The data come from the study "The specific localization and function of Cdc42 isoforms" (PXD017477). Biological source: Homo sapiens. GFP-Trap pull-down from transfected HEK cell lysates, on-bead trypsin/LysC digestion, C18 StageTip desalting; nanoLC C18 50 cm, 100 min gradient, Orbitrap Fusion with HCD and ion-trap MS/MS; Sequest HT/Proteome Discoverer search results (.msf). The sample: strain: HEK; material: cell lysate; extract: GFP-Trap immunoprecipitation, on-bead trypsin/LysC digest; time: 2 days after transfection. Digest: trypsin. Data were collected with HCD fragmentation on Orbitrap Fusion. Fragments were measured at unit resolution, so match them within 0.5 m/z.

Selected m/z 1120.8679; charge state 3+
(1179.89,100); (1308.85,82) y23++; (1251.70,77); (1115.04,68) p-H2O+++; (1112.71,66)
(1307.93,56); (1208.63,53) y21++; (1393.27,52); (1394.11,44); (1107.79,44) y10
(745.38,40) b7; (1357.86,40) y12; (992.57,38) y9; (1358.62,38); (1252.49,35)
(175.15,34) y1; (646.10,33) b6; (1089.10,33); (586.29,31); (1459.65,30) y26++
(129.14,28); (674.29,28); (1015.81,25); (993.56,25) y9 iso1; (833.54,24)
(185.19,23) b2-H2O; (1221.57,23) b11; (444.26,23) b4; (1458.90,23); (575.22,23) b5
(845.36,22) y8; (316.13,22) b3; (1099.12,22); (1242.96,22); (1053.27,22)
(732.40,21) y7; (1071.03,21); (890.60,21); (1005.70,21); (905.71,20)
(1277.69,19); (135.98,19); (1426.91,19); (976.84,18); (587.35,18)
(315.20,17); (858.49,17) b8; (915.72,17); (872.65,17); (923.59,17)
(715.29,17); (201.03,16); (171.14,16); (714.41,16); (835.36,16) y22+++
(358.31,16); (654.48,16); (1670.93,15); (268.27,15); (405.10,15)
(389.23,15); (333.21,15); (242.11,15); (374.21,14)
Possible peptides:
1. SDLQMAVLSFEKDDDHN[Deamidated]GHIDFITAASNLR | toss-up
2. SDLQMAVLSFEKDDDHNGHIDFITAASNLR isolated at M+1 | long shot
Observed mass: 3359.582 Da